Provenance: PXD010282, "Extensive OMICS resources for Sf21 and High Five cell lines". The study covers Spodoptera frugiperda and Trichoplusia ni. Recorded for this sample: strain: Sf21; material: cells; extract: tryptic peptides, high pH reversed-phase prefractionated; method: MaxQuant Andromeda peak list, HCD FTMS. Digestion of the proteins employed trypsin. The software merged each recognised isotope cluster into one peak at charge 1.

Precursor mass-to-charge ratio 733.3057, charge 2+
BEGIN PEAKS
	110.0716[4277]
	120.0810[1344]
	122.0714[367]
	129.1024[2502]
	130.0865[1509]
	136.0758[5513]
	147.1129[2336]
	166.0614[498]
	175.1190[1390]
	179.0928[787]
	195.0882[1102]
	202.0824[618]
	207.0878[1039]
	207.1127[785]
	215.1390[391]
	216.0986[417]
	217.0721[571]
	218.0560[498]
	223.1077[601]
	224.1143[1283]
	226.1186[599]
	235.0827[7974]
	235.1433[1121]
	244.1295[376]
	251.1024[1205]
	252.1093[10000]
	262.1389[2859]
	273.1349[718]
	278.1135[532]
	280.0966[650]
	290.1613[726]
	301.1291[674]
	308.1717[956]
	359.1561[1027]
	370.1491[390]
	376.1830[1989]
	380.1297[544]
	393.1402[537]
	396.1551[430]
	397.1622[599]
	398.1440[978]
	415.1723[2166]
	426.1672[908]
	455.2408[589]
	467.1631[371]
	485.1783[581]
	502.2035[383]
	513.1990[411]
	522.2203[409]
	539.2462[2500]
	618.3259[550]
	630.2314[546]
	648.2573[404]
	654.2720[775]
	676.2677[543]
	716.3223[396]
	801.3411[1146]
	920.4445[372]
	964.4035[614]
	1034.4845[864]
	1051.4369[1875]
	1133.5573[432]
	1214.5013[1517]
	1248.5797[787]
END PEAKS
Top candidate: NHYSYFDYNDK (confidence 99%)
Modifications: none
Elemental formula: C67H84N16O22
Precursor error: +1.5 ppm
Cleavages seen: 9 of 10
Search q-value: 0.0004
Identified fragments: 147.1129 y1 +K, 262.1389 y2 +D, 376.1830 y3 +N, 539.2462 y4 +Y, 654.2720 y5 +D, 801.3411 y6 +F, 964.4035 y7 +Y, 1051.4369 y8 +S, 1214.5013 y9 +Y, 252.1093 b2 +NH, 415.1723 b3 +Y, 502.2035 b4 +S, 129.1024 y1-H2O, 130.0865 y1-NH3, 244.1295 y2-H2O, 359.1561 y3-NH3, 522.2203 y4-NH3, 235.0827 b2-NH3, 397.1622 b3-H2O, 398.1440 b3-NH3, 485.1783 b4-NH3, 224.1143 a2, 223.1077 internal YS-CO, 251.1024 internal YS, 273.1349 internal HY-CO, 278.1135 internal YN, 301.1291 internal HY, 393.1402 internal DYN, 426.1672 internal YFD, 513.1990 internal SYFD, 110.0716 imm H, 120.0810 imm F, 136.0758 imm Y